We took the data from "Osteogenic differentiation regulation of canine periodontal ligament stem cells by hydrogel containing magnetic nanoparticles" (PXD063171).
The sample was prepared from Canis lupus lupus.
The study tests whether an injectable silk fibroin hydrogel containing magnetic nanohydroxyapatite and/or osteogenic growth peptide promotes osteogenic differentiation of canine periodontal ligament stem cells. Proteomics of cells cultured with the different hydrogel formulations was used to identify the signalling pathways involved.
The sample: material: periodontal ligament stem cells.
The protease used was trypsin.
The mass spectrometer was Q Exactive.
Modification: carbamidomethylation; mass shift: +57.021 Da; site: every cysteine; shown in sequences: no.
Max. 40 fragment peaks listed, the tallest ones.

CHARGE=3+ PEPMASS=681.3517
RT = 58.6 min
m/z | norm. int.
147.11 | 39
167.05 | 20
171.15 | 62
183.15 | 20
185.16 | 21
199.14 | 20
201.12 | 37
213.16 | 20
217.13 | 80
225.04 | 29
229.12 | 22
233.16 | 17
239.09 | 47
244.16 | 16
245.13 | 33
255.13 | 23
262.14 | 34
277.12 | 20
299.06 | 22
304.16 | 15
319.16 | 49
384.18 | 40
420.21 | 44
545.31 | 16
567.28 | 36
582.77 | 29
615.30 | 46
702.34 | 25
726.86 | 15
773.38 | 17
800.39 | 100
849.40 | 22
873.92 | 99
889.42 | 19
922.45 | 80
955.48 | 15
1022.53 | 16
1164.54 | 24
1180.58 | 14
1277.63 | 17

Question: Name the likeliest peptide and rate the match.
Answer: VVPFFERPDFQLFTGN[+0.9840]K (high, 99%)

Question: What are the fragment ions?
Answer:
  147.11 y1
  262.14 y2
  319.16 y3
  420.21 y4
  567.28 y5
  955.48 y8
  726.86 y12++
  800.39 y13++
  873.92 y14++
  922.45 y15++
  615.30 y15+++
  199.14 b2
  171.15 a2
  217.13 internal PF-CO
  245.13 internal PF
  277.12 internal FE